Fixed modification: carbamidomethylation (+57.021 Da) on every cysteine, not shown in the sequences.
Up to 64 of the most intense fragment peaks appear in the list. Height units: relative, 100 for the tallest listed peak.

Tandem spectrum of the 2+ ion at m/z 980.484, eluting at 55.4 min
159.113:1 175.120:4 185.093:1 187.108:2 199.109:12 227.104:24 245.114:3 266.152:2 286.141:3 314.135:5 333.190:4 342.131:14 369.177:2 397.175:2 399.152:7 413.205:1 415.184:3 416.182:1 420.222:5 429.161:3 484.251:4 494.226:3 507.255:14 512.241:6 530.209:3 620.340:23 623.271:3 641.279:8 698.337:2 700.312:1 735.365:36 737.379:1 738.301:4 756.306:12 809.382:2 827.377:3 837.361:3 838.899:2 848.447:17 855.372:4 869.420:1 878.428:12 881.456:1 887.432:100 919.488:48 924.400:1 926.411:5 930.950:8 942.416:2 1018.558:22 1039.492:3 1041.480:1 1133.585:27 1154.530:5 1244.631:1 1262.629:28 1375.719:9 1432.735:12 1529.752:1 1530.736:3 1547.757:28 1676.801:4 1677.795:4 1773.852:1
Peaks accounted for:
175.120	y1 +R
333.190	y3 +SA
420.222	y4 +S
507.255	y5 +S
620.340	y6 +L
735.365	y7 +D
848.447	y8 +I
919.488	y9 +A
1018.558	y10 +V
1133.585	y11 +D
1262.629	y12 +E
1375.719	y13 +L
1432.735	y14 +G
1547.757	y15 +N[+0.9840]
1676.801	y16 +E
838.899	y16(2+)
1773.852	y17 +P
887.432	y17(2+)
930.950	y18(2+) +S
187.108	b2 +VS
413.205	b4 +PE
698.337	b7 +N[+0.9840]GL
827.377	b8 +E
942.416	b9 +D
1041.480	b10 +V
1529.752	y15-18
1530.736	y15-17
878.428	y17-18(2+)
266.152	b3-18
924.400	b9-18
159.113	a2
185.093	SP internal
199.109	PE-28 internal
227.104	PE internal
286.141	N[+0.9840]GL internal
314.135	SPE internal
342.131	PEN[+0.9840] internal
399.152	PEN[+0.9840]G internal
415.184	EN[+0.9840]GL internal
429.161	SPEN[+0.9840] internal
512.241	PEN[+0.9840]GL internal
641.279	PEN[+0.9840]GLE internal
1677.795	y16 13C
Peptide matches:
- VSPEN[+0.9840]GLEDVAIDLSSSAR (confident, 99%)
Calculated mass: 1958.9433 Da
Intensity explained: 89%
Bonds covered: 17 of 18
From protein: Visual system homeobox 1 (VSX1, Q9NZR4)
Protein positions: 315-333
Species: Homo sapiens
Neutral mass: 1958.953 Da

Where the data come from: The sample under study is from Homo sapiens. Cleaved with trypsin. Note that fragmentation was by HCD.